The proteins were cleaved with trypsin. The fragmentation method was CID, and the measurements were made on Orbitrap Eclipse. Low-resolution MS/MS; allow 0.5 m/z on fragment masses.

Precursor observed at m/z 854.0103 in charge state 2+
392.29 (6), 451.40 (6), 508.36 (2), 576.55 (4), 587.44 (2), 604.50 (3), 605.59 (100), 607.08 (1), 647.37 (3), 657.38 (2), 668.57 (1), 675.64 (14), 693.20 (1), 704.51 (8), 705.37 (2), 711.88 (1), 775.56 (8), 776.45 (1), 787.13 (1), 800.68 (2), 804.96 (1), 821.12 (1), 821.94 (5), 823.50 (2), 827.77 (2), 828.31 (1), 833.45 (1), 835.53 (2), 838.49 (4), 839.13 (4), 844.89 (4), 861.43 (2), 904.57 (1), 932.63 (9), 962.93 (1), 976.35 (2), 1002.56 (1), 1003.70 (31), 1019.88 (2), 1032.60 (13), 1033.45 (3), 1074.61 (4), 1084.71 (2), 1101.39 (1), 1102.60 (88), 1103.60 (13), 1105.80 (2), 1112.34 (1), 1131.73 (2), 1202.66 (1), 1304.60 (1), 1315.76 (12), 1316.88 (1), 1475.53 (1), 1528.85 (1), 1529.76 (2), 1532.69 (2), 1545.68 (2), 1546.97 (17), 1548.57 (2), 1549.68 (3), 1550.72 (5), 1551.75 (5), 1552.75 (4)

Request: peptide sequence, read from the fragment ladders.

A neutral mass of 1706.006 Da follows from the precursor at m/z 854.0103 with charge 2+.

y series, read from the C-terminus, starting from water plus a proton (19.018):
y1 451.40: +432.38 = K(+304.21)
y2 508.36: +56.96 = G
y3 605.59: +97.23 = P
y4 704.51: +98.92 = V
y5 775.56: +71.05 = A
y7 1032.60: +257.04 = a mass that would fit A + W, or C(+57.02) + P, or E + Q, or R + T
y ion 1315.76: +283.16 = a mass that would fit P + W
Gap between the last y ion and the whole peptide (MH+): 391.25 = S with the terminal +304.21

b ions: N-terminus first, starting mass one proton (1.007):
b1 392.29: +391.28 = S with the terminal +304.21
b3 576.55: +184.26 = a mass that would fit A + L/I, or P + S
b4 675.64: +99.09 = V
b5 861.43: +185.79 = W
b6 932.63: +71.20 = A
b7 1003.70: +71.07 = A
b8 1102.60: +98.90 = V
From the end of the b ladder to the whole peptide (MH+, less water): 586.40 = residues not identified by this step

The steps fix [TMTpro]-S[gap 184.26]VWAAVPGK[TMTpro], where a mass stands for residues that they leave open.

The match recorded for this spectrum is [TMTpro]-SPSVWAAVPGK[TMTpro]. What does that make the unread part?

Gap 184.26 -> PS (184.085)
Peptide mass: 1706.001 Da (calculated).

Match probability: 99%
Labelled peaks:
451.40 → y1
508.36 → y2
605.59 → y3
704.51 → y4
775.56 → y5
1032.60 → y7
1315.76 → y10
392.29 → b1
576.55 → b3
675.64 → b4
861.43 → b5
932.63 → b6
1003.70 → b7
1102.60 → b8
647.37 → a4
1074.61 → a8
705.37 → y4 isotope
776.45 → y5 isotope
1033.45 → y7 isotope
1103.60 → b8 isotope
1316.88 → y10 isotope